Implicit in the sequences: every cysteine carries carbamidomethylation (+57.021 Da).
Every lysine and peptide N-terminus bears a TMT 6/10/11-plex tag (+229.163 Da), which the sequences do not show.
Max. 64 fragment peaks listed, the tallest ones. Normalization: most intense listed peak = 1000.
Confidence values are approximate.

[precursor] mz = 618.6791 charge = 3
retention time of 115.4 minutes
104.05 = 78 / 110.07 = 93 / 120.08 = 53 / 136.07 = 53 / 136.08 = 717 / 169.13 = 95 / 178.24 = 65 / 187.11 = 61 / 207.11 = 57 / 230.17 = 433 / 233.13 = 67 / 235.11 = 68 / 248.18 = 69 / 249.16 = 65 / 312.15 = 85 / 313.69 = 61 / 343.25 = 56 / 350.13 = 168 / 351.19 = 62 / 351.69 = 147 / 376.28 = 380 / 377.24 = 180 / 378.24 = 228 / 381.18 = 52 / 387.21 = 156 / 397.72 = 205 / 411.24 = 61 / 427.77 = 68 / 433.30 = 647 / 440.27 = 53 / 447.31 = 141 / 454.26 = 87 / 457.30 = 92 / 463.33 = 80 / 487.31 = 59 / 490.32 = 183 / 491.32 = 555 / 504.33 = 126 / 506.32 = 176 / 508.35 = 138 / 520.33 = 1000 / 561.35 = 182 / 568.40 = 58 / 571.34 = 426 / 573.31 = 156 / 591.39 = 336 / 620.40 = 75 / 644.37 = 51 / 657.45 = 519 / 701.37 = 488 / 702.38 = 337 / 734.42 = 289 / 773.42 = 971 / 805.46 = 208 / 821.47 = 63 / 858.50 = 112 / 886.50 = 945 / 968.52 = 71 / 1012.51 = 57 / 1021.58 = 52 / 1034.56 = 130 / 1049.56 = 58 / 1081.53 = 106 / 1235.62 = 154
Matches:
1) VQNMALYADVSGK (confidence 99%)
PTMs: only the fixed ones | Molecular formula: C76[13C]8H138N18[15N]2O24S | Calculated mass: 1853.0123 Da | Precursor error: +1.7 ppm | Share of listed intensity explained: 56% | Bond coverage: 11 of 12 | From protein: Translocon-associated protein subunit delta (SSR4, A0ABI7VS97) | Protein positions: 248-260 | Species: Felis catus | Order not fixed by the main ion series: V1-Q2
What each peak is: M immonium (104.05); Y immonium (136.08); VS internal (187.11); YA-CO internal (207.11); whole tag (230.17); YA internal (235.11); YAD internal (350.13); y1 (376.28); y2 (433.30); b2-NH3 (440.27); b2 (457.30); y3 (520.33); b3 (571.34); b4 (702.38); y5 (734.42); b5 (773.42); y6 (805.46); a6 (858.50); b6 (886.50); y7 (968.52); b7 (1049.56); b9 (1235.62)

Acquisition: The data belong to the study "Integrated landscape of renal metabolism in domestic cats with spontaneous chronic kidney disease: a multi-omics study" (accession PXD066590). Sample source (organism): Felis catus. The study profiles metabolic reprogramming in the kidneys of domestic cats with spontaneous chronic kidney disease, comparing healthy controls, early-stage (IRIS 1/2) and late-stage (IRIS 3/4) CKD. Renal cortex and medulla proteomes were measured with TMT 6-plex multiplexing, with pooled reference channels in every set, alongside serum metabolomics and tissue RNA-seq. Experimental condition: material: kidney cortex. Protease for the digest: trypsin. Analysis was carried out on Orbitrap Fusion Lumos.